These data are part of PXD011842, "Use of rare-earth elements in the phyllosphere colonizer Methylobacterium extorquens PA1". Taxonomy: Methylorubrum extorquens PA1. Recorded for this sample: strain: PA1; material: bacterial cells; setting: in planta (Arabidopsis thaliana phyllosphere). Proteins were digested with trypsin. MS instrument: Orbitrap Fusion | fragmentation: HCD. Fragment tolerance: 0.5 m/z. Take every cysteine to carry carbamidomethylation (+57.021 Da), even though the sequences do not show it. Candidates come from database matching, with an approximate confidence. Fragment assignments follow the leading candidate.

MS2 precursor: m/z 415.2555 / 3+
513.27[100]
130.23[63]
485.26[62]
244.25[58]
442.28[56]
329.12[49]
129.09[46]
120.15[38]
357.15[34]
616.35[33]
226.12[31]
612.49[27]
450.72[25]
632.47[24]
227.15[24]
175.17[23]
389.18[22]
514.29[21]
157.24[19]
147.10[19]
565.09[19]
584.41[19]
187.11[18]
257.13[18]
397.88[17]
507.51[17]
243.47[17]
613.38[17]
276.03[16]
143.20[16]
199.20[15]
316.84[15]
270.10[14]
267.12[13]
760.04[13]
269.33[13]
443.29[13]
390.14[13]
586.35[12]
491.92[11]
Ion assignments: b5 (513.27), y4 (485.26), y2 (244.25), b4 (442.28), b3 (329.12), a1 or y1-H2O (129.09), imm(F) (120.15), y3 (357.15), y2-H2O (226.12), b6 (612.49), y5 (632.47), b5+i (514.29), y1 (147.10), b5²⁺ (257.13), y5²⁺ (316.84), b4+i (443.29), b9-H2O²⁺ (491.92)
Top hit: RGDIAVFKLPK
Chance of being right: 99%
Not ruled out: nothing close
PTMs: none; Monoisotopic mass: 1242.7448 Da; Precursor mass error: -0.1 ppm